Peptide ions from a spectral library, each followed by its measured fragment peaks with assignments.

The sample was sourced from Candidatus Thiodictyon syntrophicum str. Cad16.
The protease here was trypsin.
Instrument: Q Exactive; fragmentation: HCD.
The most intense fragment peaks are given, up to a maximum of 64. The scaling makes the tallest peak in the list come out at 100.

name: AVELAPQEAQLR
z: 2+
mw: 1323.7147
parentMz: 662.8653
msms:
  - [130.065, 2]
  - [133.061, 2]
  - [137.294, 1]
  - [143.118, 23, "a2+"]
  - [148.065, 2]
  - [159.092, 4]
  - [171.112, 32, "b2+"]
  - [173.959, 2]
  - [175.119, 4, "y1+"]
  - [181.039, 2]
  - [181.828, 2]
  - [194.441, 2]
  - [197.129, 2]
  - [199.431, 2]
  - [215.139, 3, "internal-EL-CO"]
  - [226.119, 4, "internal-PQ"]
  - [229.118, 4, "internal-VE"]
  - [242.149, 3, "internal-QL"]
  - [243.134, 2, "internal-EL"]
  - [244.092, 2]
  - [266.149, 3]
  - [288.465, 2]
  - [300.155, 20, "b3+"]
  - [314.171, 4, "internal-ELA"]
  - [316.149, 5]
  - [326.169, 2]
  - [330.142, 2]
  - [367.197, 3]
  - [371.190, 2]
  - [385.208, 5]
  - [385.246, 4, "a4+"]
  - [413.240, 11, "b4+"]
  - [421.229, 16, "y7++"]
  - [456.749, 5, "y8++"]
  - [474.235, 2]
  - [487.299, 4, "y4+"]
  - [506.485, 3]
  - [644.236, 3]
  - [647.889, 3]
  - [715.276, 3]
  - [795.335, 3]
  - [841.452, 100, "y7+"]
  - [886.271, 3]
  - [890.502, 3]
  - [912.489, 40, "y8+"]
  - [994.197, 4]
  - [1001.289, 3]
  - [1025.575, 11, "y9+"]
  - [1311.958, 3]
ID confidence: 99%

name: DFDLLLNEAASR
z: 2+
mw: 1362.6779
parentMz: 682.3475
msms:
  - [120.081, 11, "immonium F"]
  - [136.075, 5]
  - [140.349, 4]
  - [148.709, 3]
  - [148.828, 3]
  - [151.936, 4]
  - [159.091, 5]
  - [170.002, 4]
  - [175.086, 5]
  - [175.119, 12, "y1+"]
  - [187.107, 5]
  - [192.777, 4]
  - [201.122, 6, "internal-DL-CO"]
  - [214.118, 6]
  - [224.628, 4]
  - [229.118, 10, "internal-DL"]
  - [235.107, 55, "a2+"]
  - [239.094, 4]
  - [263.102, 29, "b2+"]
  - [263.280, 4]
  - [268.196, 5]
  - [270.994, 5]
  - [271.138, 23]
  - [324.198, 6]
  - [333.187, 9, "y3+"]
  - [378.128, 93, "b3+"]
  - [381.283, 5]
  - [404.225, 8, "y4+"]
  - [491.211, 31, "b4+"]
  - [544.802, 5]
  - [604.284, 6]
  - [605.110, 6]
  - [647.310, 47, "y6+"]
  - [729.016, 6]
  - [729.391, 6]
  - [760.388, 100, "y7+"]
  - [779.021, 6]
  - [811.136, 7]
  - [873.477, 54, "y8+"]
  - [923.499, 11]
  - [986.558, 20, "y9+"]
  - [994.533, 28]
  - [1101.589, 19, "y10+"]
ID confidence: 99%

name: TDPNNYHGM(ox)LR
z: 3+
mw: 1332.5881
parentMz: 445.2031
msms:
  - [127.051, 3]
  - [129.066, 33]
  - [136.076, 9, "immonium Y"]
  - [145.061, 4]
  - [145.097, 11]
  - [149.045, 3]
  - [153.066, 4]
  - [167.056, 15]
  - [167.082, 10]
  - [171.076, 54]
  - [173.056, 4]
  - [175.119, 13, "y1+"]
  - [184.108, 4]
  - [189.087, 36, "a2+"]
  - [199.072, 3, "b2-H2O+"]
  - [212.103, 22]
  - [217.082, 29, "b2+"]
  - [225.043, 3]
  - [229.093, 8]
  - [283.164, 5, "y5-CH4SO++"]
  - [299.641, 4]
  - [315.163, 3, "y5++"]
  - [326.146, 17, "internal-PNN"]
  - [341.017, 8]
  - [346.170, 3]
  - [351.846, 12]
  - [359.029, 100]
  - [367.837, 3]
  - [373.179, 15, "y9+++"]
  - [399.843, 3]
  - [421.719, 4, "y7-CH4SO++"]
  - [427.163, 3]
  - [428.261, 36, "y4-CH4SO+"]
  - [429.089, 3]
  - [453.717, 12, "y7++"]
  - [461.214, 3]
  - [461.710, 4]
  - [470.226, 3]
  - [478.738, 16, "y8-CH4SO++"]
  - [489.210, 8, "internal-PNNY"]
  - [492.261, 26, "y4+"]
  - [493.714, 4]
  - [502.225, 4, "y8-NH3++"]
  - [510.738, 16, "y8++"]
  - [516.225, 4]
  - [518.755, 8]
  - [519.256, 8]
  - [527.266, 26, "y9-CH4SO++"]
  - [550.753, 4, "y9-NH3++"]
  - [559.265, 40, "y9++"]
  - [565.321, 27, "y5-CH4SO+"]
  - [597.690, 3]
  - [598.274, 5]
  - [608.761, 4]
  - [626.268, 3, "internal-PNNYH"]
  - [629.321, 20, "y5+"]
  - [728.383, 15, "y6-CH4SO+"]
  - [792.380, 8, "y6+"]
  - [842.428, 16, "y7-CH4SO+"]
  - [906.427, 10, "y7+"]
  - [956.471, 4, "y8-CH4SO+"]
  - [967.442, 3]
  - [1021.463, 3]
  - [1031.432, 3]
ID confidence: 99%